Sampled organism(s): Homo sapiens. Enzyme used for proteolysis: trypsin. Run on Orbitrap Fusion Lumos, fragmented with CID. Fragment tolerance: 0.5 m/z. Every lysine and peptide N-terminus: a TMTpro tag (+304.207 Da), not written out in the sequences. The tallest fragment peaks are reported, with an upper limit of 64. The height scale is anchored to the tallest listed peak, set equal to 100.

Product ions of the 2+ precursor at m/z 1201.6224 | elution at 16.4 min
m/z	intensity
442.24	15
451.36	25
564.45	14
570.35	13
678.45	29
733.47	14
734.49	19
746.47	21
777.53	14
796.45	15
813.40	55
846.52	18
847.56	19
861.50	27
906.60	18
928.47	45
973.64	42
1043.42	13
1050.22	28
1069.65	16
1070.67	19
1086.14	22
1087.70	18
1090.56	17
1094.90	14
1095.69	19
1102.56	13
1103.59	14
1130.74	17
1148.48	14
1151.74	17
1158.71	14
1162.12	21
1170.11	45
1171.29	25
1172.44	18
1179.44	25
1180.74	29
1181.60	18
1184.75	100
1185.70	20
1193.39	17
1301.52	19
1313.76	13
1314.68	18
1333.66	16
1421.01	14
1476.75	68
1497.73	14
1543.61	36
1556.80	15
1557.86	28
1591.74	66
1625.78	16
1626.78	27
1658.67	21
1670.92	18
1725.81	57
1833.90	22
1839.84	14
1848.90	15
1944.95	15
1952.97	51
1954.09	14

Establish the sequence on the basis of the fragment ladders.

Precursor m/z 1201.6224, charge 2+, neutral mass 2401.230 Da.

We read the y series from the C-terminus, starting from water plus a proton (19.018):
y1 451.36: +432.34 = K(+304.21)
y2 564.45: +113.09 = L/I
y3 678.45: +114.00 = N
y4 777.53: +99.08 = V
y5 906.60: +129.07 = E
y6 1069.65: +163.05 = Y
y8 1313.76: +244.11 = a gap, perhaps D + E, or F + P, or L/I + M, or M(+15.99) + P
y10 1556.80: +243.04 = a gap, perhaps D + Q, or E + N, or G + W, or R + S
Taking the last y ion from MH+ leaves 845.44 = a gap that this step does not resolve

With a proton (1.007) as the starting point, the b ladder from the N-terminus reads:
b1 442.24: +441.23 = H with the terminal +304.21
b2 570.35: +128.11 = Q
b3 733.47: +163.12 = Y
b4 846.52: +113.05 = L/I
b? 1333.66: +487.14 = a gap that this step does not resolve
b? 1625.78: +292.12 = a gap, perhaps E + Y

From these steps alone: HQYL(243.04 Da)(244.11 Da)YEVNLK. Each L may be isoleucine.

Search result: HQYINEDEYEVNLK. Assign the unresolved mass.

NE accounts for the 243.04 gap (calc. 243.086).
DE accounts for the 244.11 gap (calc. 244.070).
Calculated mass 2401.241 Da; observed 2401.230 Da.

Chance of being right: 0.99
Peak identities:
451.36	y1
564.45	y2
678.45	y3
777.53	y4
906.60	y5
1069.65	y6
1313.76	y8
1556.80	y10
442.24	b1
570.35	b2
733.47	b3
846.52	b4
1333.66	b8
1625.78	b10
813.40	b10^2
1180.74	y7-H2O
1181.60	y7-H2O 13C